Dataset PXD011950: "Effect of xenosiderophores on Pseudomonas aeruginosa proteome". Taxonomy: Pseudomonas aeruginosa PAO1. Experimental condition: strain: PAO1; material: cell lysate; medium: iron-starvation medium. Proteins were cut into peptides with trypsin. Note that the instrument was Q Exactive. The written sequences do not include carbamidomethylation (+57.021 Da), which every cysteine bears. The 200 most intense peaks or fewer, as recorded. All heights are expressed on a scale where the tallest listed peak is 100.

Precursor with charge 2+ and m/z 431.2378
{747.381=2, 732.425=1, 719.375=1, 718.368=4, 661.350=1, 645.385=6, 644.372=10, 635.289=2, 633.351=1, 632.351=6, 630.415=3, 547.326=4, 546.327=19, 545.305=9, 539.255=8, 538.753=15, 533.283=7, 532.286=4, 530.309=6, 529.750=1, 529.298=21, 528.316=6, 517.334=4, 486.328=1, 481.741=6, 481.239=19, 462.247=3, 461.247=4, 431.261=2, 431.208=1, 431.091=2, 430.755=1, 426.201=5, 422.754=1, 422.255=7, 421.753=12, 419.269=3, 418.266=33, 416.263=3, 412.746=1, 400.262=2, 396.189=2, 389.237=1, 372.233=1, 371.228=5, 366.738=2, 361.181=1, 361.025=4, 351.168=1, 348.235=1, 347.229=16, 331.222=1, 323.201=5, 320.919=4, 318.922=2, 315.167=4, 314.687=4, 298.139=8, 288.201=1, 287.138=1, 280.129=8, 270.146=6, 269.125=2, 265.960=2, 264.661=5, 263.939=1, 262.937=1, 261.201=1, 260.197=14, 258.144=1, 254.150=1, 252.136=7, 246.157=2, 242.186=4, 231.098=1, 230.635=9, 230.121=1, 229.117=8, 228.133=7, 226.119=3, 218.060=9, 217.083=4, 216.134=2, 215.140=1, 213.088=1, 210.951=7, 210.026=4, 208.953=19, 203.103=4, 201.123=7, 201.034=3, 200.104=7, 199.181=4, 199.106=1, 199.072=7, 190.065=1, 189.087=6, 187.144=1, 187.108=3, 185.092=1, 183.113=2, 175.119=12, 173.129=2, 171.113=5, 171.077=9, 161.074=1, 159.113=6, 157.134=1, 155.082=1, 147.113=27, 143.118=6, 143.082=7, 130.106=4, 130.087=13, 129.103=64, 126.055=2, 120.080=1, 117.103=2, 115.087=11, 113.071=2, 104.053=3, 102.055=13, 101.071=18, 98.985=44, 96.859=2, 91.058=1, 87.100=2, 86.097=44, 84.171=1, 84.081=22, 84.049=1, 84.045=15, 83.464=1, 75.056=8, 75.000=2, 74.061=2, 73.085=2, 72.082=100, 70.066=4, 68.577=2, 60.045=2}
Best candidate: ESVQASLK
Estimated probability: 99%
Formula: C36H64N10O14
Precursor error: +0.8 ppm
Bond coverage: 7 of 7
From protein: UDP-2-acetamido-2-deoxy-3-oxo-D-glucuronate aminotransferase (wbpE, Q9HZ76)
Protein's organism: Pseudomonas aeruginosa
Measured neutral mass: 860.461 Da
Residues whose order the peaks leave open: none
Peak labels:
imm(S): 60.045
imm(V): 72.082
imm(V) iso1: 73.085
imm(E-H2O): 84.045
imm(K-NH3): 84.081
imm(L/I): 86.097
imm(L/I) iso1: 87.100
imm(Q): 101.071
a1+: 102.055
y1-H2O+: 129.103
y1-NH3+: 130.087
y1-H2O+ iso1: 130.106
y1+: 147.113
int SV-CO: 159.113
int SV: 187.108
a2+: 189.087
b2-H2O+: 199.072
int QA: 200.104
y4-NH3++: 201.123
b2+: 217.083
int VQ: 228.133
y2-H2O+: 242.186
y2+: 260.197
y2+ iso1: 261.201
y5-H2O++: 264.661
int QAS-H2O: 269.125
int QAS: 287.138
b3-H2O+: 298.139
y6-NH3++: 314.687
int SVQ: 315.167
y6++: 323.201
y3+: 347.229
y3+ iso1: 348.235
y4+: 418.266
y4+ iso1: 419.269
b4-H2O+: 426.201
y5-H2O+: 528.316
y5-NH3+: 529.298
y5+: 546.327
y5+ iso1: 547.326
y7+: 732.425